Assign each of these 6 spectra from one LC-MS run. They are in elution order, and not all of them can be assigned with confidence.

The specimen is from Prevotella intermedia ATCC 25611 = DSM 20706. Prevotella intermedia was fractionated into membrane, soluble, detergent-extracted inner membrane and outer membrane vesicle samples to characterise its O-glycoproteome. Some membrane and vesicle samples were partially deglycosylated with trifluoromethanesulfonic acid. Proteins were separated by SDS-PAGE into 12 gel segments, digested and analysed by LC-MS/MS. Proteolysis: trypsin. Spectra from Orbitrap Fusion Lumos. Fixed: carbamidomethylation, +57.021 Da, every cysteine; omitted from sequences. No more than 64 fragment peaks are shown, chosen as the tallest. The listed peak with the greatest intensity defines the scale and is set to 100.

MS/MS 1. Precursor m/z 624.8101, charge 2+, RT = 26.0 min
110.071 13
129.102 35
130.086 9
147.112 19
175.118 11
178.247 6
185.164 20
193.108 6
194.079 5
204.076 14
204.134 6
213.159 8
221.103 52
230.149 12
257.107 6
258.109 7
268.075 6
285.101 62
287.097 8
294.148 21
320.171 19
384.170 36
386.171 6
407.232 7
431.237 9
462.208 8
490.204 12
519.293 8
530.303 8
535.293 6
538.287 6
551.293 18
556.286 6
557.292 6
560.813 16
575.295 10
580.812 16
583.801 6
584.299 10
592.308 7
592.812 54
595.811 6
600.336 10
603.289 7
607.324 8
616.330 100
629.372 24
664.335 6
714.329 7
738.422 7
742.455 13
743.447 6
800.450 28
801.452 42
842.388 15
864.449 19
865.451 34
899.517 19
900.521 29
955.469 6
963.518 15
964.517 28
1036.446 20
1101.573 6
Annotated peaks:
- 129.102: y1-18
- 130.086: y1-17
- 147.112: y1
- 230.149: y2-64
- 294.148: y2
- 407.232: y3
- 535.293: y4
- 592.812: precursor-64^2
- 714.329: b6
- 842.388: b7
- 955.469: b8
Proposed peptide: IDEEQVQLM[+15.9949]K
Estimated confidence: probable, 90%
PTMs: oxidation on M9
Mass error: -0.9 ppm
Explained intensity: 18%
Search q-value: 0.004

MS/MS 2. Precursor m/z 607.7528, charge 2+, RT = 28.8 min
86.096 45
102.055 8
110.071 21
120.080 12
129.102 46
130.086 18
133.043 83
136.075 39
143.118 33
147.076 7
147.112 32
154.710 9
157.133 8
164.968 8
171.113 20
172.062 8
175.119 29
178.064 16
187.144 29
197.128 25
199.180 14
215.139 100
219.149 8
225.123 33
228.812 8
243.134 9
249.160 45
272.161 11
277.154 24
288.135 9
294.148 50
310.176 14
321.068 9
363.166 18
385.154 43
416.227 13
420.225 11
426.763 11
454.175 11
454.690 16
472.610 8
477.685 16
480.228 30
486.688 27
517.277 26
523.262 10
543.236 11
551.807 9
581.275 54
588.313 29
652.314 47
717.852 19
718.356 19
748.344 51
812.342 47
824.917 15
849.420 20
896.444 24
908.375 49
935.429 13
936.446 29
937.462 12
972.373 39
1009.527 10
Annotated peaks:
- 86.096: imm. L/I
- 102.055: a1
- 129.102: y1-18
- 130.086: y1-17
- 133.043: imm. C(cam)
- 147.112: y1
- 215.139: a2
- 225.123: b2-18
- 243.134: b2
- 294.148: y2
- 385.154: b3-18
- 416.227: y3-64
- 454.690: y7-64^2
- 477.685: y7-18^2
- 480.228: y3
- 486.688: y7^2
- 517.277: y4-64
- 543.236: y8^2
- 581.275: y4
- 588.313: y5-64
- 652.314: y5
- 748.344: y6-64
- 812.342: y6
- 908.375: y7-64
- 972.373: y7
Proposed peptide: ELCCATWM[+15.9949]K
Estimated confidence: secure, 99%
PTMs: oxidation on M8
Mass error: -1.6 ppm
Explained intensity: 59%
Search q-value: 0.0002

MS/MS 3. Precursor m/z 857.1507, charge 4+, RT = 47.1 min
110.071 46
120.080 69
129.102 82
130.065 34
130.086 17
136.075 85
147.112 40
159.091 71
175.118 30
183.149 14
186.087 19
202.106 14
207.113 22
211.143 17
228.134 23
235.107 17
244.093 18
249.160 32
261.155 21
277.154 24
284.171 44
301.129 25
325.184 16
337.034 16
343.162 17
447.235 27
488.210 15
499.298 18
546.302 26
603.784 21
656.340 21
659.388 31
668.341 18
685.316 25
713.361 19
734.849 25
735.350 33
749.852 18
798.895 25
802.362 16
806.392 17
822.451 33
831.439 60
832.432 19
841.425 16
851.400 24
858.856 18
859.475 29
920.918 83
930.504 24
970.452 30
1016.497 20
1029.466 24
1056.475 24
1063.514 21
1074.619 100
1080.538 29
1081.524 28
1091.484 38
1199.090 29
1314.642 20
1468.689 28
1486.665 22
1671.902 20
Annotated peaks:
- 110.071: imm. H
- 120.080: imm. F
- 129.102: y1-18
- 130.086: y1-17
- 136.075: imm. Y
- 147.112: y1
- 207.113: SF-28 internal
- 211.143: b2-17
- 235.107: SF internal
- 277.154: b5^2
- 284.171: y2
- 301.129: YH internal
- 325.184: b3-17
- 447.235: y3
- 546.302: y4
- 659.388: y5
- 668.341: b6
- 734.849: y12-18^2
- 735.350: y12-18^2 13C
- 798.895: b14^2
- 822.451: y6
- 920.918: b16^2
- 970.452: b17^2
- 1056.475: b19^2
- 1063.514: y8-17
- 1080.538: y8
- 1091.484: b20-17^2
- 1314.642: y10
- 1468.689: y12-18
- 1486.665: y12
Proposed peptide: KVNPNDTDVHVDYVDEVGDSFEEYIVYHK
Estimated confidence: probable, 90%
PTMs: none
Mass error: +0.0 ppm
Explained intensity: 53%
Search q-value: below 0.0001

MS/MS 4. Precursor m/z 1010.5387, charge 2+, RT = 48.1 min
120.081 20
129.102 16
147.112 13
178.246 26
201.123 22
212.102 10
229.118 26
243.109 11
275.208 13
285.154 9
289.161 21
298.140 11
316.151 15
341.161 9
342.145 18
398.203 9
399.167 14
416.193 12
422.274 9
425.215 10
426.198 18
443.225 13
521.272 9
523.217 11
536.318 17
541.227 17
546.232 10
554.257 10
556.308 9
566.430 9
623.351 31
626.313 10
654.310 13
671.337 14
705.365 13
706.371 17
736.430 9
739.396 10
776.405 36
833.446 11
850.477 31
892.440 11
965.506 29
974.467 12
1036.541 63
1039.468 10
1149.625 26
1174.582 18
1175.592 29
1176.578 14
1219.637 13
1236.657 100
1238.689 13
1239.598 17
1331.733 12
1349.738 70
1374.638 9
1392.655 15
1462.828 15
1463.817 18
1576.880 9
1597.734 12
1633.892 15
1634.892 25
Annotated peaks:
- 120.081: imm. F
- 129.102: y1-18
- 147.112: y1
- 201.123: a2
- 229.118: b2
- 243.109: AGN internal
- 275.208: y2
- 285.154: GNL internal
- 298.140: b3-18
- 316.151: b3
- 422.274: y3
- 426.198: b5-18
- 536.318: y4
- 541.227: b6-17
- 623.351: y5
- 654.310: b7-17
- 671.337: b7
- 736.430: y6
- 833.446: y7-17
- 850.477: y7
- 965.506: y8
- 1036.541: y9
- 1149.625: y10
- 1219.637: y11-17
- 1236.657: y11
- 1331.733: y12-18
- 1349.738: y12
- 1462.828: y13
- 1576.880: y14
- 1633.892: y15
- 1634.892: y15 13C
Proposed peptide: VESAGNLLSIADNLSNFKK
Estimated confidence: uncertain, 50%
Not ruled out: VESAGNLLSLADNLSNFKK, uncertain, 50%
I/L variants: identical fragment masses.

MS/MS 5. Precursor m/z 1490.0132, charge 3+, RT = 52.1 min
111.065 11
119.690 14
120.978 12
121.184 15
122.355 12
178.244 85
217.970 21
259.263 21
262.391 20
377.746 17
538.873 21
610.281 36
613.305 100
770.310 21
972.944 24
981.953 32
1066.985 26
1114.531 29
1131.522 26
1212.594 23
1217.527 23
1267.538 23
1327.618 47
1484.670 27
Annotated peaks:
- 610.281: y5
- 613.305: b6
- 770.310: y6
- 972.944: b18-17^2
- 1212.594: b12
- 1327.618: b13
Proposed peptide: RVGANDSPTSQVDNDNKYWIAQGQAM[+15.9949]FNLSNM[+15.9949]LCGYNEK
Estimated confidence: uncertain, 60%

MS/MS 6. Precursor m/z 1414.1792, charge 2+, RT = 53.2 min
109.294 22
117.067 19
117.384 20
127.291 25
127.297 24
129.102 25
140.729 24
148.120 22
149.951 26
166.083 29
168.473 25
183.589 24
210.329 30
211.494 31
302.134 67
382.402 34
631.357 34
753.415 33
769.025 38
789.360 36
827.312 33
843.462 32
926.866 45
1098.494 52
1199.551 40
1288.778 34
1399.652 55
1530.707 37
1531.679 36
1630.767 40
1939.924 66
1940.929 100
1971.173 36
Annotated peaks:
- 129.102: y1-18
- 302.134: b3
- 753.415: y6
- 789.360: b8
- 1098.494: y9
- 1199.551: y10
- 1399.652: y12
- 1530.707: y13
- 1939.924: y17
- 1940.929: y17 13C
Proposed peptide: SDVLGTTDVPNVVMTVTDDDSRTVYK
Estimated confidence: probable, 90%
PTMs: none
Mass error: -5.5 ppm
Explained intensity: 43%
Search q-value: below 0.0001